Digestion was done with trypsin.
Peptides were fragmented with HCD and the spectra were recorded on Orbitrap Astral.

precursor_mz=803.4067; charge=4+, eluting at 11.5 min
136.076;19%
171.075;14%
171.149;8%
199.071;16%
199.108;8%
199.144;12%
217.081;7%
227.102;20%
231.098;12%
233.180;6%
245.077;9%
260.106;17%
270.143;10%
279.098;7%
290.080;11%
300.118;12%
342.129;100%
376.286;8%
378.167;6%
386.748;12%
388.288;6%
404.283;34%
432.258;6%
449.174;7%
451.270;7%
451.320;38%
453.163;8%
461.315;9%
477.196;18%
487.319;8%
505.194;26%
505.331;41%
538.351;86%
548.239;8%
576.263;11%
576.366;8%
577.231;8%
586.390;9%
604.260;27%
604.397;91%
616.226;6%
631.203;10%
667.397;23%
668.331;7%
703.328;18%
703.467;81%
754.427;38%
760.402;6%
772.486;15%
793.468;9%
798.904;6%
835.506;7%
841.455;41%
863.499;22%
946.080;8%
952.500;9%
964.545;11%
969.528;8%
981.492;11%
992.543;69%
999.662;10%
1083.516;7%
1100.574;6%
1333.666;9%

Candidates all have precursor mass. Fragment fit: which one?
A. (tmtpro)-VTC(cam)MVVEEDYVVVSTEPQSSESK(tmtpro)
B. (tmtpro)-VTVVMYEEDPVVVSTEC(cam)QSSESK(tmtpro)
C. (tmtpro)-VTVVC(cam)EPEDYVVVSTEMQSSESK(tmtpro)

Final answer: C, (tmtpro)-VTVVC(cam)EPEDYVVVSTEMQSSESK(tmtpro).

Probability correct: 0.99
Peak annotations: 342.129 [int PED]; 604.397 [b3]; 538.351 [y2]; 703.467 [b4]; 992.543 [b6]; 505.331 [b2]; 841.455 [y5]; 451.320 [y1]; 754.427 [y4]; 404.283 [b1]; 604.260 [int PEDYV]; 505.194 [int PEDY]; 667.397 [y3]; 863.499 [b5]; 227.102 [int EP]; 136.076 [imm Y]; 703.328 [int PEDYVV]; 260.106 [int VC(cam)]; 199.071 [int SE-H2O]; 231.098 [int TE]; 199.144 [int VV]; 964.545 [a6]; 290.080 [int C(cam)E]; 952.500 [y6-NH3]; 586.390 [b3-H2O]; 245.077 [int ED]; 1333.666 [b9]; 199.108 [int EP-CO]; 969.528 [y6]; 171.149 [int VV-CO]; 376.286 [a1]; 487.319 [b2-H2O]; 279.098 [int DY]; 835.506 [a5]; 217.081 [int SE]; 378.167 [int DYV]; 798.904 [p-H2O++++]